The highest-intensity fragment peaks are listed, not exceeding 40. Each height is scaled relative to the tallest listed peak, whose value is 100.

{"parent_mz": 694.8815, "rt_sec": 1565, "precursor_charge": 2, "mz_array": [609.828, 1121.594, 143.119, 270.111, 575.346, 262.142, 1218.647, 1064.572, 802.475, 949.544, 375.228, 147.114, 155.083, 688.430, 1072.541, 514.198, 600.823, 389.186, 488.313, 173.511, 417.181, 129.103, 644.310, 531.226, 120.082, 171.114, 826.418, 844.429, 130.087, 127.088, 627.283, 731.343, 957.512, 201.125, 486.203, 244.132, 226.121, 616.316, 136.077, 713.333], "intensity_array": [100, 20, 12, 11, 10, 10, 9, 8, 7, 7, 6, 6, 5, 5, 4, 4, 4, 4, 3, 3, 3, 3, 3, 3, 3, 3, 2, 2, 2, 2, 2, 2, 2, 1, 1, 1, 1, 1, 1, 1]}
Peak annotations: 120.082 = imm. F, 127.088 = internal PG-CO, 129.103 = y1-H2O, 130.087 = y1-NH3, 143.119 = a2, 147.114 = y1, 155.083 = internal PG, 171.114 = b2, 201.125 = internal LS, 244.132 = y2-H2O, 262.142 = y2, 270.111 = internal PGD, 375.228 = y3, 417.181 = internal PGDF, 488.313 = y4, 531.226 = internal PGDFN, 575.346 = y5, 600.823 = y11-H2O 2+, 609.828 = y11 2+, 644.310 = internal PGDFNL, 688.430 = y6, 802.475 = y7, 949.544 = y8, 1064.572 = y9, 1121.594 = y10, 1218.647 = y11
Best candidate: GLPGDFNLSLLDK
Est. probability: 99%
Calculated mass: 1387.7347 Da | Precursor mass error: +9.9 ppm | Intensity explained: 89% | Bond coverage: 11 of 12 | Peptide ends: one end was not made by the enzyme | Order not shown by the fragments: G1-L2

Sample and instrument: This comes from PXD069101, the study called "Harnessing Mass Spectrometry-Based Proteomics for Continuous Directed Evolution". Organism of origin: Saccharomyces cerevisiae. Recorded for this sample: method: nano C18 LC, Orbitrap Fusion DDA, label-free. The digesting enzyme was trypsin. Precursor fragmentation: HCD.